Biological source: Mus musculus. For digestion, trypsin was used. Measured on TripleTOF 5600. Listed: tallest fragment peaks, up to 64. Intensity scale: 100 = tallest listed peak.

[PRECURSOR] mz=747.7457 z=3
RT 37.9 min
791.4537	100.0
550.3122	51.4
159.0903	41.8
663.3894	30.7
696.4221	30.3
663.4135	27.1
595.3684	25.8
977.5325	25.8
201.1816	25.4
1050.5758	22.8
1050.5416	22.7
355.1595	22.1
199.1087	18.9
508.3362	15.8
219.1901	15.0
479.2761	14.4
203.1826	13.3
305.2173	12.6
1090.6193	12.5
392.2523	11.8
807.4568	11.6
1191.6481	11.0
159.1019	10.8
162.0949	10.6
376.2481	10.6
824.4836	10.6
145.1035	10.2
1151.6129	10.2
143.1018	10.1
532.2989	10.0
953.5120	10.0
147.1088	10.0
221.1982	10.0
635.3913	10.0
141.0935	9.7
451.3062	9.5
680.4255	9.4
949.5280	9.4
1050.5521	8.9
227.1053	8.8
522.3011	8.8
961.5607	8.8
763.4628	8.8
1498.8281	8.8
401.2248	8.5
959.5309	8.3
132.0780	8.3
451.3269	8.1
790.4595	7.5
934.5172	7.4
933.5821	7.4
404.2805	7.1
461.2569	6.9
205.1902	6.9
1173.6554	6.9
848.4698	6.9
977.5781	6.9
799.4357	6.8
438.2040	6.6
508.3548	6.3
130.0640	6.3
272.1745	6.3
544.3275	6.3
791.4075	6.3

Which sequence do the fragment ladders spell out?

The neutral mass calculated from the precursor m/z 747.7457 and charge 3+ is 2240.215 Da.

Beginning at water plus a proton (19.018), read the y ions from the C-terminus:
y1 451.3269: +432.3091 = K(+304.21)
y2 508.3362: +57.0093 = G
y3 595.3684: +87.0322 = S
y4 696.4221: +101.0537 = T
y5 824.4836: +128.0615 = Q
y6 953.5120: +129.0284 = E
y7 1050.5758: +97.0638 = P
y8 1151.6129: +101.0371 = T
Subtract the last y ion from the whole peptide (MH+): 1089.61 = an open gap

b ladder, starting at 1.007 for a proton, read from the N-terminus:
b1 392.2523: +391.2450 = S with the terminal +304.21
b2 479.2761: +87.0238 = S
b3 550.3122: +71.0361 = A
b4 663.3894: +113.0772 = L/I
b5 791.4537: +128.0643 = Q
b6 977.5325: +186.0788 = W
b7 1090.6193: +113.0868 = L/I
b8 1191.6481: +101.0288 = T

The sequence assigned to this spectrum is (+304.21)-SSALQWLTPEQTSGK(+304.21), and its computed mass is 2240.226 Da. The ladders do not distinguish L from I.

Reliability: 0.99
Fragment annotation:
159.0903: W immonium
199.1087: TP internal
355.1595: PEQ internal
392.2523: b1
451.3269: y1
479.2761: b2
508.3362: y2
532.2989: b3-18
550.3122: b3
595.3684: y3
663.3894: b4
696.4221: y4
763.4628: a5
791.4537: b5
807.4568: y5-17
824.4836: y5
953.5120: y6
959.5309: b6-18
977.5325: b6
1050.5758: y7
1090.6193: b7
1151.6129: y8
1173.6554: b8-18
1191.6481: b8